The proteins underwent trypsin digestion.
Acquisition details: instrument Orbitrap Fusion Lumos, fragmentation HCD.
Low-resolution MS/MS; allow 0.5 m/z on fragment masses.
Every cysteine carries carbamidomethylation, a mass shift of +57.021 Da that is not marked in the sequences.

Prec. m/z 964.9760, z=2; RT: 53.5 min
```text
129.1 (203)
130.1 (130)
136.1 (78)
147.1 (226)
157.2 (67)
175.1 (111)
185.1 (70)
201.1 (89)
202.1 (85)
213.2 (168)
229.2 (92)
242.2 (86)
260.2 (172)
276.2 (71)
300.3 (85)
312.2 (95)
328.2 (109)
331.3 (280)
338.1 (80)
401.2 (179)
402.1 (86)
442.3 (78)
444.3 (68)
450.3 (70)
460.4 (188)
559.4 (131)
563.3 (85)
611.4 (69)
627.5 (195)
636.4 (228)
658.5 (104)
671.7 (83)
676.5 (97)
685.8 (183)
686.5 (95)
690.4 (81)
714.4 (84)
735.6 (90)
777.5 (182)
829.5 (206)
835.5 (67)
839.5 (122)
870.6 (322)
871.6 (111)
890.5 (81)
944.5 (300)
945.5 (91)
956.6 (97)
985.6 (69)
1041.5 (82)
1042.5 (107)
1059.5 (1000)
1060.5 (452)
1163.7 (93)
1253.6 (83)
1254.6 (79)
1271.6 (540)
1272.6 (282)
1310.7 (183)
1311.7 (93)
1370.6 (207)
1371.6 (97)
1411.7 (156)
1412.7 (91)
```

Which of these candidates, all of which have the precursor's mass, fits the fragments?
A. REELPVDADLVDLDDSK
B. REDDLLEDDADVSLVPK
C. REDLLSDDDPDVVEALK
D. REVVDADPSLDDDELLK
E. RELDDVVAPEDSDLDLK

REDLLSDDDPDVVEALK (C). Ion types: b and y; matched: 3 for A, 3 for B, 20 for C, 4 for D and 5 for E.

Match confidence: very high, 99%
Explained peaks: 147.1 is y1, 260.2 is y2, 331.3 is y3, 460.4 is y4, 559.4 is y5, 658.5 is y6, 870.6 is y8, 985.6 is y9, 401.2 is b3, 627.5 is b5, 714.4 is b6, 829.5 is b7, 944.5 is b8, 1059.5 is b9, 1271.6 is b11, 636.4 is b11²⁺, 1370.6 is b12, 685.8 is b12²⁺, 735.6 is b13²⁺, 835.5 is b15²⁺, 242.2 is y2-H2O, 442.3 is y4-H2O, 1041.5 is b9-H2O, 1042.5 is b9-NH3, 1253.6 is b11-H2O, 686.5 is a6, 129.1 is a1 or y1-H2O, 871.6 is y8 isotope, 945.5 is b8 isotope, 1060.5 is b9 isotope, 1272.6 is b11 isotope, 1371.6 is b12 isotope